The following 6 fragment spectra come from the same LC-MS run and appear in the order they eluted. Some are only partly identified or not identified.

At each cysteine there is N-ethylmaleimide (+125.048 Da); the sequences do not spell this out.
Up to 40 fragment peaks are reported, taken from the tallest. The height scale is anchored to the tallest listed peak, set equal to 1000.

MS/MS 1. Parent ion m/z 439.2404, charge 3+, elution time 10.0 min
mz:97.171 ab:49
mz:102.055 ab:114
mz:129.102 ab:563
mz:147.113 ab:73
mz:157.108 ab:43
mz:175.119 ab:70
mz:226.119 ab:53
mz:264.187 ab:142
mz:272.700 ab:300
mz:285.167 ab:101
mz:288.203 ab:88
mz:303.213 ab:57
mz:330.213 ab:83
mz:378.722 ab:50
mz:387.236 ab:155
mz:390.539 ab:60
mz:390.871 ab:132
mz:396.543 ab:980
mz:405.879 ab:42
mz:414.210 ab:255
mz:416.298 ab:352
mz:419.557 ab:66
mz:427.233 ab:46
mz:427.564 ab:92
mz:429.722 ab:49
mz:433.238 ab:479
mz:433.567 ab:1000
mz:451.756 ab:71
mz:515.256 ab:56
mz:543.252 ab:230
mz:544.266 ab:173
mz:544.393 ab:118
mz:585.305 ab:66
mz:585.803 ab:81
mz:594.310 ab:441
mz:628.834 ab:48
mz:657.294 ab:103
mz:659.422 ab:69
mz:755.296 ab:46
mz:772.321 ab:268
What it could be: unassigned
Precursor neutral mass: 1314.699 Da

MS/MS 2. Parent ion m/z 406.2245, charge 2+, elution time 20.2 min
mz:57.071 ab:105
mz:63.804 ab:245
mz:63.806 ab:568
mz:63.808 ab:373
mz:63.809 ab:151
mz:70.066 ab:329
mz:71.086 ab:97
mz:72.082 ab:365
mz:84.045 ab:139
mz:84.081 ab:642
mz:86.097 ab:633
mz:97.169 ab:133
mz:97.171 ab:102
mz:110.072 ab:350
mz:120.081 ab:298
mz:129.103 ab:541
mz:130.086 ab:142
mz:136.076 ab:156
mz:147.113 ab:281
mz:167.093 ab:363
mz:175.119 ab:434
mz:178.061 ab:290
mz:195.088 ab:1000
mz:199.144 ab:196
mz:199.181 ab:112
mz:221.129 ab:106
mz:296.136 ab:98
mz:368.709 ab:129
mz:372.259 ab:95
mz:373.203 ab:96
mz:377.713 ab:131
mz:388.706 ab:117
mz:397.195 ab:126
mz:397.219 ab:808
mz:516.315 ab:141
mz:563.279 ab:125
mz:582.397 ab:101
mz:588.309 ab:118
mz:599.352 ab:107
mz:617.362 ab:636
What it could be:
* GHTELVR	about even, 60%
* something unlisted	about even, 40%
Precursor neutral mass: 810.434 Da
Peak labels:
* 175.119 = y1
* 516.315 = y4
* 617.362 = y5
* 377.713 = y6(2+)
* 195.088 = b2
* 296.136 = b3
* 599.352 = y5-18
* 368.709 = y6-18(2+)
* 167.093 = a2
* 397.219 = precursor-18(2+)
* 72.082 = imm(V)
* 84.045 = imm(E-18)
* 86.097 = imm(L/I)
* 110.072 = imm(H)

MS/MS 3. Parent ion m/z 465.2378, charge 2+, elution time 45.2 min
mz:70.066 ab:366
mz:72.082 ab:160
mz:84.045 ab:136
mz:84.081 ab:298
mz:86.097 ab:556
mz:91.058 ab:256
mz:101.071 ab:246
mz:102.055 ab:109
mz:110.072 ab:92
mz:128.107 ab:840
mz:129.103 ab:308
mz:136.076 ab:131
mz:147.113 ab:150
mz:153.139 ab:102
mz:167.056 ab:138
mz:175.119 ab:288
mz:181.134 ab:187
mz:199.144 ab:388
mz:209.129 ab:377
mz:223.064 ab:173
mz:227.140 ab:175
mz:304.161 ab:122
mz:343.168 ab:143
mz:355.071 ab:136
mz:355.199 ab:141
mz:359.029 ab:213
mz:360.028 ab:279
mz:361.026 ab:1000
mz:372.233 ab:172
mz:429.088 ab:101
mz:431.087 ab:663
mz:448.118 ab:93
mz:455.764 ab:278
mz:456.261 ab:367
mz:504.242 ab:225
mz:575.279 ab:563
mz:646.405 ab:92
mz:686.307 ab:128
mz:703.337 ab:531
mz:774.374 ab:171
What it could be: unidentified
Precursor neutral mass: 928.461 Da

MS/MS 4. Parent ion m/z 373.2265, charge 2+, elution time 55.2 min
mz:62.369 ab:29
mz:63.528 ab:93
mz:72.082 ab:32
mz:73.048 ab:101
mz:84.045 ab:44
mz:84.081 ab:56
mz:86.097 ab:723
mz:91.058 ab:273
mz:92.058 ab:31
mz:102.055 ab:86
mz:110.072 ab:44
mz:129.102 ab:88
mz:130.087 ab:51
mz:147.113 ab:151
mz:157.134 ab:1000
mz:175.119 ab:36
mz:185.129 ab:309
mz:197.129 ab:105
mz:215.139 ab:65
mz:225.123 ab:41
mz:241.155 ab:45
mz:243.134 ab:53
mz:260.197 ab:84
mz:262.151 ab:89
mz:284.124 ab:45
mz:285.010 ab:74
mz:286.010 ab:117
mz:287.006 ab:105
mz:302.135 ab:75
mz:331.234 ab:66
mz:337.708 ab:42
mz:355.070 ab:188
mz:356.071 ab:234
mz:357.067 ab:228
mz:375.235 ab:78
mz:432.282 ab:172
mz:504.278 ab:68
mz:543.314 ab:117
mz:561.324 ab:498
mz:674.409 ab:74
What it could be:
* ALETALK	almost certain, 98%
Share of listed intensity explained: 66% | Bond coverage: 6 of 6 | Precursor neutral mass: 744.438 Da
Peak labels:
* 147.113 = y1
* 260.197 = y2
* 331.234 = y3
* 432.282 = y4
* 561.324 = y5
* 674.409 = y6
* 337.708 = y6(2+)
* 185.129 = b2
* 129.102 = y1-18
* 130.087 = y1-17
* 543.314 = y5-18
* 157.134 = a2
* 215.139 = int LE-28
* 225.123 = int LE-18
* 243.134 = int LE
* 284.124 = int ETA-18
* 302.135 = int ETA
* 84.045 = imm(E-18)
* 84.081 = imm(K-17)
* 86.097 = imm(L/I)
* 102.055 = imm(E)

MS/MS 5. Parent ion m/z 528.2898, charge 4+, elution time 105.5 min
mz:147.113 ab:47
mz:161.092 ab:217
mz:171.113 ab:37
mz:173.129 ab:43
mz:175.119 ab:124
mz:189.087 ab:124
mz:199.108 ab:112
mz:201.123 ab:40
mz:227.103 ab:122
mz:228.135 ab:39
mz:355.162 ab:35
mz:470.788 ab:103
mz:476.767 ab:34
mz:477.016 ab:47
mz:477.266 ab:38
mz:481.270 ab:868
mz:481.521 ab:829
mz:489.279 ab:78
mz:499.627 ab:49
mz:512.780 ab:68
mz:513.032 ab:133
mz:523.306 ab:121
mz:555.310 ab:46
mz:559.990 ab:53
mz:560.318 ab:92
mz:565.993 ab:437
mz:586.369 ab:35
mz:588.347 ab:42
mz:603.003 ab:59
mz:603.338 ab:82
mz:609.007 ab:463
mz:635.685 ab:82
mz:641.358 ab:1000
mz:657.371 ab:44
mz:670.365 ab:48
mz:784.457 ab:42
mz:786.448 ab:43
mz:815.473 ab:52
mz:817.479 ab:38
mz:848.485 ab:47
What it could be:
* TSPEQAASIREPLSVVNRR	highly likely, 90%
Share of listed intensity explained: 80% | Bond coverage: 8 of 18 | Precursor neutral mass: 2109.130 Da
Peak labels:
* 175.119 = y1
* 470.788 = y8(2+)
* 499.627 = y13(3+)
* 784.457 = y14(2+)
* 523.306 = y14(3+)
* 848.485 = y15(2+)
* 565.993 = y15(3+)
* 609.007 = y16(3+)
* 641.358 = y17(3+)
* 481.270 = y17(4+)
* 670.365 = y18(3+)
* 189.087 = b2
* 161.092 = a2
* 173.129 = int SI-28
* 199.108 = int PE-28
* 201.123 = int SI
* 227.103 = int PE
* 355.162 = int PEQ
* 481.521 = y17(4+) iso1

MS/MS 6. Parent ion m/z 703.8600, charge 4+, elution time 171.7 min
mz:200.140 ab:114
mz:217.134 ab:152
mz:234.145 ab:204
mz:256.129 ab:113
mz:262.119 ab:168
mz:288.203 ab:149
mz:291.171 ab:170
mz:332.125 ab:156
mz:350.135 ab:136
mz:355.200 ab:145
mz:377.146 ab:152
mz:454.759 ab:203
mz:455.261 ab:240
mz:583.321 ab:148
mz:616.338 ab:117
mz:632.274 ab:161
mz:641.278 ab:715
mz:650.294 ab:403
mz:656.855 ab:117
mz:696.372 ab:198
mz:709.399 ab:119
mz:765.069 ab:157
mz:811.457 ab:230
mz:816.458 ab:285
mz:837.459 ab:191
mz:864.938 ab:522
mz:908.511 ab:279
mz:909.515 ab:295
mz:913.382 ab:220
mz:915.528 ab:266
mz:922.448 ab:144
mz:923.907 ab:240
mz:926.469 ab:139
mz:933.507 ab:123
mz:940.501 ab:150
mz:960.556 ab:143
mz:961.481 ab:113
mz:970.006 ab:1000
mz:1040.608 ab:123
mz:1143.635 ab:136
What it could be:
* AVFSDPGTVPLPANRLDFSDLHTTNK	about even, 60%
* something unlisted	about even, 40%
Precursor neutral mass: 2811.411 Da
Peak labels:
* 864.938 = y15(2+)
* 970.006 = y17(2+)
* 765.069 = y21(3+)
* 696.372 = y6-17
* 961.481 = y17-17(2+)
* 940.501 = b18-18(2+)
* 256.129 = int PGT
* 332.125 = int FSD-18
* 350.135 = int FSD
* 355.200 = int PGTV

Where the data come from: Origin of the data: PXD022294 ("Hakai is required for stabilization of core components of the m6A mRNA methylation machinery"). The sample was taken from Drosophila melanogaster. The enzyme used for digestion was trypsin. Fragment spectra were generated by HCD and measured on Q Exactive Plus.